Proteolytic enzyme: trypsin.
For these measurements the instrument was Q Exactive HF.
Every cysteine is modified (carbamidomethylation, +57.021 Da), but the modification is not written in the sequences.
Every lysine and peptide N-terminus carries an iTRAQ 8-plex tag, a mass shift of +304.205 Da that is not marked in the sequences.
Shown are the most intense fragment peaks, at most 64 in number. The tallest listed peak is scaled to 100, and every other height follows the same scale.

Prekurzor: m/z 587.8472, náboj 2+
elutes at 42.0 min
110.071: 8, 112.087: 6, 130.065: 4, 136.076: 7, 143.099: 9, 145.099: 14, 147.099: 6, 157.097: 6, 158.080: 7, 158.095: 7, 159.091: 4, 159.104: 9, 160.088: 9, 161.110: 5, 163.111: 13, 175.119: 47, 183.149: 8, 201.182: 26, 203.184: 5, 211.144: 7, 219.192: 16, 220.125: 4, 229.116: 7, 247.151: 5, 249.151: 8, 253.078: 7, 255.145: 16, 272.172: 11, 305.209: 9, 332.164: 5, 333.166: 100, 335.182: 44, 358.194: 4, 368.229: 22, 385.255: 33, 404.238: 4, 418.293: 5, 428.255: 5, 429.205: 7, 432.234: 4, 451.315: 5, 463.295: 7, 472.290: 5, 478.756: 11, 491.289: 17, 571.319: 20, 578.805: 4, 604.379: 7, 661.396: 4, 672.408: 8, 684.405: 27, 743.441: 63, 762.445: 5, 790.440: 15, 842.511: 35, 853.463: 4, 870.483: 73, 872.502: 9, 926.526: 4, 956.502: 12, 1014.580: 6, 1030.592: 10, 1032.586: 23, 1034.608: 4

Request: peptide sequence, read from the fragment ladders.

For the precursor at m/z 587.8472 in charge state 2+, the neutral mass is 1173.680 Da.

The y ladder begins at 19.018 (water plus a proton) and is read from the C-terminus:
y1 175.119: +156.101 = R
y3 385.255: +210.136 = perhaps L/I + P (order unknown)
y? 571.319: +186.064 = perhaps W, or A + D, or E + G (order unknown)
y? 684.405: +113.086 = L/I
End of the y ladder to MH+: 490.28 = W with the terminal +304.21

b ladder (N-terminus first), start = proton (1.007):
b1 491.289: +490.282 = W with the terminal +304.21
b2 604.379: +113.090 = L/I
b3 661.396: +57.017 = G
b4 790.440: +129.044 = E
Gap from the last b ion to MH+ - H2O: 366.24 = a gap, left open

These singly charged ions give only part of the sequence: WLGE[210.136]R. L is written for L/I.

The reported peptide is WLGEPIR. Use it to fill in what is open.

PI accounts for the 210.136 gap (calc. 210.137).
The peptide's calculated mass is 1173.681 Da.

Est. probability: 0.98
Fragment annotation:
y1: 175.119
y3: 385.255
y6: 684.405
y3-NH3: 368.229
y5: 571.319
b1: 491.289
b4: 790.440
a1: 463.295
b2: 604.379
y1-NH3: 158.095
imm(R-NH3): 112.087
a4: 762.445
b3: 661.396
imm(W): 159.091